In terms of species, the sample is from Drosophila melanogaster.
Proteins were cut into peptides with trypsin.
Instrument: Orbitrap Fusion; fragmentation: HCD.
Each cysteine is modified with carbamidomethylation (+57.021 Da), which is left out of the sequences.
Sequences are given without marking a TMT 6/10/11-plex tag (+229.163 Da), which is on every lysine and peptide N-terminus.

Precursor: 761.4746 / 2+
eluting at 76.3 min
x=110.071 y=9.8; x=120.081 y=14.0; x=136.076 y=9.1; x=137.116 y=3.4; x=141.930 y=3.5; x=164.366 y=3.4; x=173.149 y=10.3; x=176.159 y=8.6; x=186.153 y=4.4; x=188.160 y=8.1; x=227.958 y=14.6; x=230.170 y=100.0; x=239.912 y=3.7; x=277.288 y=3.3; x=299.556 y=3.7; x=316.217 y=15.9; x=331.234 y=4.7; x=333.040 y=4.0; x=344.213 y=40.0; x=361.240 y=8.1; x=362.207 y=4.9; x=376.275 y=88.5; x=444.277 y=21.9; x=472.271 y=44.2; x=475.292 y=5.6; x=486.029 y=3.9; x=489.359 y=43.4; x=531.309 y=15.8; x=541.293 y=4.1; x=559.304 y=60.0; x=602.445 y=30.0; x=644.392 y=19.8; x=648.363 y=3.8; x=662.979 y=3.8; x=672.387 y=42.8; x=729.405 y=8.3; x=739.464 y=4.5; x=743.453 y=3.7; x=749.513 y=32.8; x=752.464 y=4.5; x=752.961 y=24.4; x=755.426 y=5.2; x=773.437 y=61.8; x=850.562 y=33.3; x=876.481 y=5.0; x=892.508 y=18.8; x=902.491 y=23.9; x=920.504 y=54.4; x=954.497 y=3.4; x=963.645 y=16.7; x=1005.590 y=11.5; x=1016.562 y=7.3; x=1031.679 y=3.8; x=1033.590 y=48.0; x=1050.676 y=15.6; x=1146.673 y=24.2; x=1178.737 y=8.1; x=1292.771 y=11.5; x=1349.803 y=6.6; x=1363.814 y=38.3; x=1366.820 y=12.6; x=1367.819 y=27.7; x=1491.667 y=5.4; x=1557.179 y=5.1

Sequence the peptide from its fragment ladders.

The precursor is at m/z 761.4746, its charge is 2+, and its neutral mass is 1520.935 Da.

For the y series, read from the C-terminus and start from water plus a proton (19.018):
y1 376.275: +357.257 = K(+229.16)
y2 489.359: +113.084 = L/I
y3 602.445: +113.086 = L/I
y4 749.513: +147.068 = F
y5 850.562: +101.049 = T
y6 963.645: +113.083 = L/I
y7 1050.676: +87.031 = S
y8 1178.737: +128.061 = Q
Taking the last y ion from MH+ leaves 343.20 = N with the terminal +229.16

b series, N-terminal end first, starting from the mass of a proton (1.007):
b1 344.213: +343.206 = N with the terminal +229.16
b2 472.271: +128.058 = Q
b3 559.304: +87.033 = S
b4 672.387: +113.083 = L/I
b5 773.437: +101.050 = T
b6 920.504: +147.067 = F
b7 1033.590: +113.086 = L/I
b8 1146.673: +113.083 = L/I
Last b ion to MH+ minus water: 357.26 = K(+229.16)

The sequence assigned to this spectrum is NQSLTFLIK, and its computed mass is 1520.933 Da. The ladders do not distinguish L from I.

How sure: confident, 99%
Ion assignments: 230.170 = whole tag, 376.275 = y1, 773.437 = b5, 559.304 = b3, 920.504 = b6, 1033.590 = b7, 472.271 = b2, 489.359 = y2, 672.387 = b4, 344.213 = b1, 850.562 = y5, 749.513 = y4, 602.445 = y3, 752.961 = prec-NH3++, 1146.673 = b8, 902.491 = b6-H2O, 444.277 = a2, 644.392 = a4, 892.508 = a6, 963.645 = y6, 316.217 = a1, 531.309 = a3, 1050.676 = y7, 120.081 = imm F, 1005.590 = a7, 1178.737 = y8, 1016.562 = b7-NH3, 475.292 = int. LTFL, 755.426 = b5-H2O, 362.207 = int. LTF, 752.464 = prec-H2O++, 541.293 = b3-H2O